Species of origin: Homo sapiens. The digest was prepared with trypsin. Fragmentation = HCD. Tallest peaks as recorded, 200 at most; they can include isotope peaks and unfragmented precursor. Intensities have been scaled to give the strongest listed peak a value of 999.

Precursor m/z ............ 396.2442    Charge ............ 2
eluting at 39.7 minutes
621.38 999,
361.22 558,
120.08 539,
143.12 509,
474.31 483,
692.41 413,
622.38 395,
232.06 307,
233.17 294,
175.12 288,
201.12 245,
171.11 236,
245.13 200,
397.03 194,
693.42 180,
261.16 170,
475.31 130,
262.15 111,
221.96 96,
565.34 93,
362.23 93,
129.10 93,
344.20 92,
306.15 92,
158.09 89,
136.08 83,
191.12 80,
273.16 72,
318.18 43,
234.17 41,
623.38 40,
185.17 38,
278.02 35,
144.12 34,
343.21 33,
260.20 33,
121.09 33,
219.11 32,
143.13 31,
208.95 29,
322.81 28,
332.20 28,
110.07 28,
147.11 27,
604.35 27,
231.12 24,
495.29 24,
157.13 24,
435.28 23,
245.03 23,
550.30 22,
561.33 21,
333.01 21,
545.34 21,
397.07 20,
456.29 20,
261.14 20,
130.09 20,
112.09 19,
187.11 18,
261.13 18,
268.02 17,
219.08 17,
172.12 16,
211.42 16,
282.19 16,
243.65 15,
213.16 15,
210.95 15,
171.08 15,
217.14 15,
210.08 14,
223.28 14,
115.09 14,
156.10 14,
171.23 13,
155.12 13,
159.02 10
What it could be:
- VAFLVSR (99%)
PTMs: none; Precursor mass error: +4.7 ppm; Share of listed intensity explained: 76%; Backbone bonds with an ion: 6 of 6; Protein match: Retrotransposon Gag-like protein 6 (RTL6, Q6ICC9); Protein positions: 137-143; Taxon: Homo sapiens; Observed mass: 790.474 Da; Order not fixed by the main ion series: none
Identified fragments: 175.12: y1, 262.15: y2, 361.22: y3, 474.31: y4, 621.38: y5, 692.41: y6, 171.11: b2, 318.18: b3, 158.09: y1-NH3, 245.13: y2-NH3, 343.21: y3-H2O, 344.20: y3-NH3, 456.29: y4-H2O, 604.35: y5-NH3, 143.12: a2, 185.17: LV-CO internal, 187.11: VS internal, 191.12: AF-CO internal, 213.16: LV internal, 219.11: AF internal, 233.17: FL-CO internal, 261.16: FL internal, 332.20: AFL internal, 112.09: Imm-R-NH3, 120.08: Imm-F, 121.09: Imm-F isotope, 144.12: a2 isotope, 172.12: b2 isotope, 234.17: FL-CO internal isotope, 362.23: y3 isotope, 475.31: y4 isotope, 622.38: y5 isotope, 623.38: y5 2nd isotope, 693.42: y6 isotope